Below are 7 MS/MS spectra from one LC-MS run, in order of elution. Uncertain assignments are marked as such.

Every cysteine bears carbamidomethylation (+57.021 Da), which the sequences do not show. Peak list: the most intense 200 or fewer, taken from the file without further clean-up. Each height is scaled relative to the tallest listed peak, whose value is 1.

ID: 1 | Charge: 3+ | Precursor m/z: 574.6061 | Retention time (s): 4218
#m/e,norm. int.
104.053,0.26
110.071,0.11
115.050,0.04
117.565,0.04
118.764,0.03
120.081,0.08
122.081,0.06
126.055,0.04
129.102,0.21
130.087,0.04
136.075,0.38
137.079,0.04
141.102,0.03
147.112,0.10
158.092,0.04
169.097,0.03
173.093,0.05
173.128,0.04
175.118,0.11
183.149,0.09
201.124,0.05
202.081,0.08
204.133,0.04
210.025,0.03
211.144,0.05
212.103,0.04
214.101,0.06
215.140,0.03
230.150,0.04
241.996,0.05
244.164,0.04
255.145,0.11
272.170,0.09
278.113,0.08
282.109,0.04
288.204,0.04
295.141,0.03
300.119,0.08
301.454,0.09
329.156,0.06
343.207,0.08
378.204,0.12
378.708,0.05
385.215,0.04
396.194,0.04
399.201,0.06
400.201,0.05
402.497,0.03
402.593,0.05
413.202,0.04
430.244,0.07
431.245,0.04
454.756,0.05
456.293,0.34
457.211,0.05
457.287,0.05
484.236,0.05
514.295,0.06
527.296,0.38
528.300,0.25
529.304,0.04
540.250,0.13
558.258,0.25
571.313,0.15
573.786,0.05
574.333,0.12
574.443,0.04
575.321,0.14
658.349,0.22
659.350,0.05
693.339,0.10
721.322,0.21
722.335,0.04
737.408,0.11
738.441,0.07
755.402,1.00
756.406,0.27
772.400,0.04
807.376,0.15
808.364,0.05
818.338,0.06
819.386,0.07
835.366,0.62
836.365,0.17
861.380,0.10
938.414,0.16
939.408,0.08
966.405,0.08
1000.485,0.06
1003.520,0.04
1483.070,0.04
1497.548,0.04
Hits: {"RGDAGTYNMPSDLAPR picked at isotope +1": "99%"}
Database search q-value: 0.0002
Precursor neutral mass: 1720.796 Da (M+1 peak)
Residues the ladder does not order: R1-D3, A4-G5
Annotation: M immonium (104.05), Y immonium (136.08), Y immonium isotope (137.08), int AP-CO (141.10), y1-NH3 (158.09), int AP (169.10), y1 (175.12), y2-NH3 (255.15), y2 (272.17), int YN (278.11), int PSD-H2O (282.11), int PSD (300.12), b3 (329.16), y3 (343.21), y7^2+ (378.20), y7^2+ isotope (378.71), int PSDL (413.20), y4 (456.29), b5 (457.21), int PSDLA (484.24), b6-H2O (540.25), b6 (558.26), y5 (571.31), y6 (658.35), y6 isotope (659.35), b7 (721.32), y7 (755.40), y7 isotope (756.41), a8 (807.38), b8-NH3 (818.34), b8 (835.37), b8 isotope (836.37), a9 (938.41), b9 (966.41), y9 (1000.49)

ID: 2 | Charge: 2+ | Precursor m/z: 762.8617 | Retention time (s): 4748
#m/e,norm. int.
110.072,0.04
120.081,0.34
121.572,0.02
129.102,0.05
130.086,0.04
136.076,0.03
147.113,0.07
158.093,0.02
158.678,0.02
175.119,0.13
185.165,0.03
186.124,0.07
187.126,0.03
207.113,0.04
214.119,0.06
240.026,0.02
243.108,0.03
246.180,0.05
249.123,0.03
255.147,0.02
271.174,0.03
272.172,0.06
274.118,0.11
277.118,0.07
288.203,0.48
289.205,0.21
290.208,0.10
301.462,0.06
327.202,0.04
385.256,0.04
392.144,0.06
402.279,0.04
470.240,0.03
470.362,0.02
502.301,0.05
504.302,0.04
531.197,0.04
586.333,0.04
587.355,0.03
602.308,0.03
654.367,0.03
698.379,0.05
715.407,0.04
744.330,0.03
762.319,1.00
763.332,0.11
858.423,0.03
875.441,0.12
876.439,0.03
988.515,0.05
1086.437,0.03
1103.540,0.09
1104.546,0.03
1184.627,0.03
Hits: {"GSFEDLCQNQVVK picked at isotope +1": "99%"}
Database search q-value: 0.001
Precursor neutral mass: 1523.709 Da (M+1 peak)
Residues the ladder does not order: G1-E4, N9-V11
Annotation: F immonium (120.08), y1-H2O (129.10), y1-NH3 (130.09), y1 (147.11), y2 (246.18), b3-H2O (274.12), int QVV (327.20), int FED (392.14), int CQNQ (531.20), y5 (587.36), y6-NH3 (698.38), y6 (715.41), y7-NH3 (858.42), y7 (875.44), y7 isotope (876.44), y8 (988.52), y9 (1103.54), y9 isotope (1104.55)

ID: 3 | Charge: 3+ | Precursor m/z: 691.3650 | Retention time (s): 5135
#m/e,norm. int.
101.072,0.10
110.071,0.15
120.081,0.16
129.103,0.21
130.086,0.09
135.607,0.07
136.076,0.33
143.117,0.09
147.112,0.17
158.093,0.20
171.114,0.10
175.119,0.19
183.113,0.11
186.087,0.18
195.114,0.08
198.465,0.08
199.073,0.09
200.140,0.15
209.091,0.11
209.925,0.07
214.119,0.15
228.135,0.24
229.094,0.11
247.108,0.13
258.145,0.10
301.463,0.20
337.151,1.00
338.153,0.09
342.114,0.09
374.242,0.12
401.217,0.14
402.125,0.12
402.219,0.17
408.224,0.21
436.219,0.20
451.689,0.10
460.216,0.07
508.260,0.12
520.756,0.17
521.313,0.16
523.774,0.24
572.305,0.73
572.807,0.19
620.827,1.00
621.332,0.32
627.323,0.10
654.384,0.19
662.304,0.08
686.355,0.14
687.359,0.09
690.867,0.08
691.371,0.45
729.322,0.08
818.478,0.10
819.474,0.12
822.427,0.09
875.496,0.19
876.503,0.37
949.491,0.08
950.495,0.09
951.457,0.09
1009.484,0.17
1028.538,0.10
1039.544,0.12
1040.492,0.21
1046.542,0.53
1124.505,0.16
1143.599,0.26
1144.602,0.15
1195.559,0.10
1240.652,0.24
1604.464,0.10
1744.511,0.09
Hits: {"EPQVYTLPPPTEELSRSK picked at isotope +1": "90%"}
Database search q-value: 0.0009
Precursor neutral mass: 2071.073 Da (M+1 peak)
Residues the ladder does not order: E1-L7, T11-S17
Annotation: Q immonium (101.07), y1-H2O (129.10), y1-NH3 (130.09), Y immonium (136.08), y1 (147.11), int QV-CO (200.14), b2-H2O (209.09), int QV (228.14), b3-H2O (337.15), b3-H2O isotope (338.15), b4-H2O (436.22), y9^2+ (523.77), y10^2+ (572.31), y10^2+ isotope (572.81), y11^2+ (620.83), y11^2+ isotope (621.33), y8 (949.49), y8 isotope (950.50), y9-H2O (1028.54), y9 (1046.54), y10 (1143.60), y10 isotope (1144.60), y11 (1240.65)

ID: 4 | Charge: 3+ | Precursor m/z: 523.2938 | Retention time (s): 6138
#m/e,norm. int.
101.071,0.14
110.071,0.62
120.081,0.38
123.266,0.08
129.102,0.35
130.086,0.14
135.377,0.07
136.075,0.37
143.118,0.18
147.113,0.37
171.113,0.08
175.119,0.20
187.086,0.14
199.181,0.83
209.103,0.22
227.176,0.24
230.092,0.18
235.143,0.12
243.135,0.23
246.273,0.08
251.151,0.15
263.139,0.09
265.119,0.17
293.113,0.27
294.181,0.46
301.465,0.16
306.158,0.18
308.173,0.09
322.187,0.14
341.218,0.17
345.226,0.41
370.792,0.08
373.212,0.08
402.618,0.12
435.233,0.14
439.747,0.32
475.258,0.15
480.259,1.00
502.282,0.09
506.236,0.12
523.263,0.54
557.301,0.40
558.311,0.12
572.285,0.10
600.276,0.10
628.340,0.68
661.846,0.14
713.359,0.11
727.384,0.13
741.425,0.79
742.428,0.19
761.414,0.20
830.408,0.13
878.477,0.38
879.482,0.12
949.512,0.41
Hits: {"LLEYVAHLAPDVAR picked at isotope +1": "99%"}
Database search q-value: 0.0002
Precursor neutral mass: 1566.860 Da (M+1 peak)
Residues the ladder does not order: E3-V5, P10-D11, V12-A13
Annotation: H immonium (110.07), Y immonium (136.08), int VA-CO (143.12), int VA (171.11), y1 (175.12), a2 (199.18), int AH (209.10), b2 (227.18), int YV-CO (235.14), int LE (243.14), int HL (251.15), int YV (263.14), int EY-CO (265.12), int EY (293.11), y6-NH3^2+ (306.16), int VAH (308.17), int AHL (322.19), y3 (345.23), y8^2+ (439.75), y9^2+ (475.26), y5 (557.30), y6 (628.34), y12-H2O^2+ (661.85), y13^2+ (727.38), y7 (741.43), y7 isotope (742.43), y8 (878.48), y8 isotope (879.48), y9 (949.51)

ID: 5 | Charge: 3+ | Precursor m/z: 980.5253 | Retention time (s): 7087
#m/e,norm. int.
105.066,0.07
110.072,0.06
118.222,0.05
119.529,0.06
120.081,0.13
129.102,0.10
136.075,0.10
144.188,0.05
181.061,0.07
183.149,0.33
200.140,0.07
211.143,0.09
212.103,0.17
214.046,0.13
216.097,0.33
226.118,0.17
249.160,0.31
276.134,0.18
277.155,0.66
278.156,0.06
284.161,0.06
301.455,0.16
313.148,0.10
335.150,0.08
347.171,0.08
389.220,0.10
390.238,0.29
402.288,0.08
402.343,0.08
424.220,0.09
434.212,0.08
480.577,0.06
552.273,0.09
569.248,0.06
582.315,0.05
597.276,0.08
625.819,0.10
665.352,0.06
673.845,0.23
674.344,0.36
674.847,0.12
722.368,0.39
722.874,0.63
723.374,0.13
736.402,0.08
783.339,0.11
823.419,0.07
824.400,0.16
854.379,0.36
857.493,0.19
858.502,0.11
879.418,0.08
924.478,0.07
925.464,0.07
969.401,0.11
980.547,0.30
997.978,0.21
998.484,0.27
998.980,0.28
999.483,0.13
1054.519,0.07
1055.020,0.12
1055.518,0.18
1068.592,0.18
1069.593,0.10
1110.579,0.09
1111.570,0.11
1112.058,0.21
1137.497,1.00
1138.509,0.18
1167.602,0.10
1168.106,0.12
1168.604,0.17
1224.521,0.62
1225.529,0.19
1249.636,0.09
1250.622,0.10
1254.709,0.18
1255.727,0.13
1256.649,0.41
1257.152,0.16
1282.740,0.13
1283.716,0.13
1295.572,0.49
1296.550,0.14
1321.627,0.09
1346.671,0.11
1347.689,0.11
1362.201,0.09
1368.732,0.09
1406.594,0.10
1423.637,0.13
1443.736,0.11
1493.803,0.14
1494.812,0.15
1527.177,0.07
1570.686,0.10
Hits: {"SQPIPGPRPVGPVPN(+0.98)PPPIDSATLEEFK picked at isotope +2": "65%", "SQPIPGPRPVGPVPNPPPIDSATLEEFK picked at isotope +3": "25%"}
Source protein: Plasmalemma vesicle associated protein (PLVAP, A0A8D0TX56)
Precursor neutral mass: 2938.554 Da (M+2 peak)
Annotation under the best match: F immonium (120.08), y1-H2O (129.10), b2 (216.10), y2-NH3 (277.16), y2-NH3 isotope (278.16), b3 (313.15), y4 (552.27), y5 (665.35), y12^2+ (673.85), y12^2+ isotope (674.34), y12^2+ 2nd isotope (674.85), y13^2+ (722.37), y13^2+ isotope (722.87), y13^2+ 2nd isotope (723.37), y8 (924.48), b11-H2O (1068.59), b11-H2O isotope (1069.59), y11 (1249.64), y24^2+ (1256.65), y24^2+ isotope (1257.15), b13 (1282.74), y12 (1346.67), y13 (1443.74), b15 (1494.81)

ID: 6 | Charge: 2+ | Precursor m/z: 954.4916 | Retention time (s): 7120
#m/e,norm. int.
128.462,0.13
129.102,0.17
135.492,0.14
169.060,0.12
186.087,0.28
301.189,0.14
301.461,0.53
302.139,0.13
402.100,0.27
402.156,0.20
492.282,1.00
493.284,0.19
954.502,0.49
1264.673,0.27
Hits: {"GQESAGIVTSDGSLIPTFK picked at isotope +1": "60%"}
Precursor neutral mass: 1906.969 Da (M+1 peak)
Annotation: y1-H2O (129.10), b2-NH3 (169.06), b2 (186.09), b4 (402.16), y4 (492.28), y4 isotope (493.28), y12 (1264.67)

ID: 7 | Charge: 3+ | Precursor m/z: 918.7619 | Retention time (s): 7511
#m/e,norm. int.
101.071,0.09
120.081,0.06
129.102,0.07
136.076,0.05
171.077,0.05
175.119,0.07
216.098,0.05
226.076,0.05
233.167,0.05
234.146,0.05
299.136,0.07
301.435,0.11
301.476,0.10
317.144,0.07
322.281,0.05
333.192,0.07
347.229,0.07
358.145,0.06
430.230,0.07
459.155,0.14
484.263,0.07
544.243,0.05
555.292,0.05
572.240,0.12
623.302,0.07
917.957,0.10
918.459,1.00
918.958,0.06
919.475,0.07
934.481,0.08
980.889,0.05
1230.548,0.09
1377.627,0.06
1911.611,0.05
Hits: {"TSQLIPEMQEAFFQCQVCAHTAR picked at isotope +2": "90%"}
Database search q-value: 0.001
Precursor neutral mass: 2753.264 Da (M+2 peak)
Residues the ladder does not order: T1-Q3, I5-F12, Q14-A19, H20-A22
Annotation: Q immonium (101.07), F immonium (120.08), b2-H2O (171.08), y1 (175.12), b3-H2O (299.14), b3 (317.14), int PEM (358.15), b4 (430.23), y4 (484.26), y10 (1230.55), y11 (1377.63)

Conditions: Sample: Sus scrofa domesticus. The peptides result from digestion with trypsin. Measured on Q Exactive HF (HCD).